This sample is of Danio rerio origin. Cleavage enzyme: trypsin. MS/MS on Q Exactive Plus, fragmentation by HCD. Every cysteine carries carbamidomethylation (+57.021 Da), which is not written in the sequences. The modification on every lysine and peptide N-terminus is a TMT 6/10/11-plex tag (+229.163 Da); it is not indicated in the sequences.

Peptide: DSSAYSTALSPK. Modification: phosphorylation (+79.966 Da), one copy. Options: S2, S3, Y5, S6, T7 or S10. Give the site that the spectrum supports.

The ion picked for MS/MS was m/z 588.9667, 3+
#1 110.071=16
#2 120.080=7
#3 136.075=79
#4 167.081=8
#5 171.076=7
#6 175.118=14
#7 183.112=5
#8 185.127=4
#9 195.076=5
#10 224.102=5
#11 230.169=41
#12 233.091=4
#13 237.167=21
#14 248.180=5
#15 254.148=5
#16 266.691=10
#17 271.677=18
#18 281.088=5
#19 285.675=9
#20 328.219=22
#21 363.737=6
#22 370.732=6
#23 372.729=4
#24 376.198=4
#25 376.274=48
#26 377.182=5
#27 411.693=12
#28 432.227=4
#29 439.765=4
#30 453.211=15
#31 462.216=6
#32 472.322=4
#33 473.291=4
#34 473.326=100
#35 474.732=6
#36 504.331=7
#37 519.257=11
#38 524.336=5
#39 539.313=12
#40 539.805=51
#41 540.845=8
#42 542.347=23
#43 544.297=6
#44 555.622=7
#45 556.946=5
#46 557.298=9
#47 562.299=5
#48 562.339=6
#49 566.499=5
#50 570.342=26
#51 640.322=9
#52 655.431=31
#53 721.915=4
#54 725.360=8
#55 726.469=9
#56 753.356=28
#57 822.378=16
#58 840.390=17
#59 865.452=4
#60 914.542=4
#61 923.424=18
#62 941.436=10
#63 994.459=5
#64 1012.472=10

A modification at S10 accounts for y3 at 640.322, b7 at 941.436 and b8 at 1012.472, whereas one at T7 does not. The site that agrees with b6 at 840.390, b7 at 941.436 and b8 at 1012.472 is S10 and not S6. The assignment to S10 agrees with b5 at 753.356, b6 at 840.390 and b7 at 941.436, while the assignment to Y5 does not. Result: site S10, DSSAYSTALS(+79.97)PK.

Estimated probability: 0.99
Peak annotations:
- 376.274: y1
- 473.326: y2
- 237.167: y2²⁺
- 640.322: y3
- 432.227: b2
- 519.257: b3
- 753.356: b5
- 840.390: b6
- 941.436: b7
- 1012.472: b8
- 542.347: y3-H3PO4
- 271.677: y3-H3PO4²⁺
- 655.431: y4-H3PO4
- 328.219: y4-H3PO4²⁺
- 726.469: y5-H3PO4
- 363.737: y5-H3PO4²⁺
- 914.542: y7-H3PO4
- 539.313: y8-H3PO4²⁺
- 822.378: b6-H2O
- 923.424: b7-H2O
- 994.459: b8-H2O
- 725.360: a5
- 185.127: internal AL
- 281.088: internal LS(+79.97)
- 136.075: immonium Y
- 230.169: tag ion